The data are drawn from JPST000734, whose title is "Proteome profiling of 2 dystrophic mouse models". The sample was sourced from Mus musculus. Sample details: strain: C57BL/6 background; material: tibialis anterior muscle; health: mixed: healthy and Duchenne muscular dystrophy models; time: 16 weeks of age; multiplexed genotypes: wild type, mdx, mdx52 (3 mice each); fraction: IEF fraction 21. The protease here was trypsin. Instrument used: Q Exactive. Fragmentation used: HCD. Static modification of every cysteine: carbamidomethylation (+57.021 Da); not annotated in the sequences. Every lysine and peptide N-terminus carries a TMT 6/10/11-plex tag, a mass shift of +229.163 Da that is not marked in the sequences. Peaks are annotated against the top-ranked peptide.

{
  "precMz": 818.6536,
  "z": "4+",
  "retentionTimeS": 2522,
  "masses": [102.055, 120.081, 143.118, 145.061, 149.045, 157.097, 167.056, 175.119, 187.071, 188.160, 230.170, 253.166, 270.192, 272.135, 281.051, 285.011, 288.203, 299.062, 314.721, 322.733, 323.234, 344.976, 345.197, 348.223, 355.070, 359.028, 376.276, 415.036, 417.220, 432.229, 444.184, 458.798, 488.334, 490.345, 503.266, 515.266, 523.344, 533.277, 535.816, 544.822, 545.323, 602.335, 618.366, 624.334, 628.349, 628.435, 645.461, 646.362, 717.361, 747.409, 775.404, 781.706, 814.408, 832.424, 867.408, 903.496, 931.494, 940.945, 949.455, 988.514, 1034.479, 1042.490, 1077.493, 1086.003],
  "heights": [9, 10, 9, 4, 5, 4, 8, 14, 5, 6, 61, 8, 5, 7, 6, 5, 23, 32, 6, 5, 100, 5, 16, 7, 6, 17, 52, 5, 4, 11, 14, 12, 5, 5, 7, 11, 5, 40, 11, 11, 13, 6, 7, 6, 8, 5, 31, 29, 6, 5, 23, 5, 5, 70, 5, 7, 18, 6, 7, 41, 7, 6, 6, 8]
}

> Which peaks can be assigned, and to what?
102.06 immonium E, 120.08 immonium F, 145.06 int(SG), 157.10 int(GV), 187.07 int(EG), 230.17 tag ion, 270.19 int(IR), 272.14 int(DR), 314.72 y3-NH3++, 323.23 y3++, 345.20 b1, 376.28 y1, 432.23 b2, 444.18 int(DGDR), 458.80 y5++, 515.27 b3-H2O, 533.28 b3, 535.82 y7-H2O++, 544.82 y7++, 545.32 y7++ isotope, 602.34 y8++, 618.37 a4, 628.35 b4-H2O, 628.44 y3-NH3, 645.46 y3, 646.36 b4, 747.41 a5, 775.40 b5, 832.42 b6, 867.41 y13-NH3++, 903.50 a7, 931.49 b7, 940.95 y14-NH3++, 949.46 y14++, 988.51 b8, 1042.49 y16++, 1077.49 y17-NH3++, 1086.00 y17++

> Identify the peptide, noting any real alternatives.
DSTIEGVGISGEFCENSGDGDRDIRK
Reliability: almost certain, 99%

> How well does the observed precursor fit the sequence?
Using the theoretical m/z of 818.6530, one obtains an error of +0.7 ppm.

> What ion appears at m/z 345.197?
The signal at m/z 345.197 corresponds to b1, namely the first residue (D), charge 1+.